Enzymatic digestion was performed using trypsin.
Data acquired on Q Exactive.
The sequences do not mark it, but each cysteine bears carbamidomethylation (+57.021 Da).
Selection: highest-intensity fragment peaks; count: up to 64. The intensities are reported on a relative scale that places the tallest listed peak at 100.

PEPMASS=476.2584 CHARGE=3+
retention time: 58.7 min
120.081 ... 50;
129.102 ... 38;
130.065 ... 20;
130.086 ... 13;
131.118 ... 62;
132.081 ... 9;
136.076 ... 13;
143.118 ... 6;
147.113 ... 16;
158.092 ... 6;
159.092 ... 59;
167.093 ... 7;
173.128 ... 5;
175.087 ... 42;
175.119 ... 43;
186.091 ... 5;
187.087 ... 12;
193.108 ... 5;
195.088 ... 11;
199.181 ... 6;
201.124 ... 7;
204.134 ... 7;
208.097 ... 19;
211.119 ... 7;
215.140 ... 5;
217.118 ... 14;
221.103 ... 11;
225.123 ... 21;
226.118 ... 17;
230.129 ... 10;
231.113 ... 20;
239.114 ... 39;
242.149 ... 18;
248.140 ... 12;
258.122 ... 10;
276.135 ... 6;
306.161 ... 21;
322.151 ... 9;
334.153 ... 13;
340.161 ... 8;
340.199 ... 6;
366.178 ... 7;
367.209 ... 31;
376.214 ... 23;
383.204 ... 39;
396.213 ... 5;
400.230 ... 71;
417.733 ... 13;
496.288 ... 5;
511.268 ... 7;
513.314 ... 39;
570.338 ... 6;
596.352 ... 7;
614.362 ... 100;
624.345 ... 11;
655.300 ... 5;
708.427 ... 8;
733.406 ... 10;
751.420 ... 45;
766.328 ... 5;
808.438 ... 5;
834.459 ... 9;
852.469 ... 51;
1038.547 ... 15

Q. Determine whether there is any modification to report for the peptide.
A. No.

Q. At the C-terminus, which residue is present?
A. Residue: arginine (R).

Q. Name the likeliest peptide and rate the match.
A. LQFWTHTLPQR
Conf.: 99%

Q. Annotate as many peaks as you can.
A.
F immonium 120.081
y1-NH3+ 158.092
W immonium 159.092
y1+ 175.119
TH-CO internal 211.119
TL internal 215.140
TH-H2O internal 221.103
b2-NH3+ 225.123
PQ internal 226.118
TH internal 239.114
b2+ 242.149
QF-CO internal 248.140
QF internal 276.135
FW-CO internal 306.161
THT-H2O internal 322.151
FW internal 334.153
THT internal 340.161
y6-H2O++ 367.209
y6++ 376.214
y3-NH3+ 383.204
y3+ 400.230
y7-H2O++ 417.733
y4-NH3+ 496.288
y8-NH3++ 511.268
y4+ 513.314
y5-H2O+ 596.352
y5+ 614.362
y6-H2O+ 733.406
y6+ 751.420
y7-H2O+ 834.459
y7+ 852.469
y8+ 1038.547

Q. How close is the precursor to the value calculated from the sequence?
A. The calculated m/z equals 476.2578; accordingly, the error equals +1.2 ppm.

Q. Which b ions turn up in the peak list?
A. b2.

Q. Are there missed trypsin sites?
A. No missed cleavages.

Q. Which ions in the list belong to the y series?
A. y1, y3, y4, y5, y6, y7 and y8.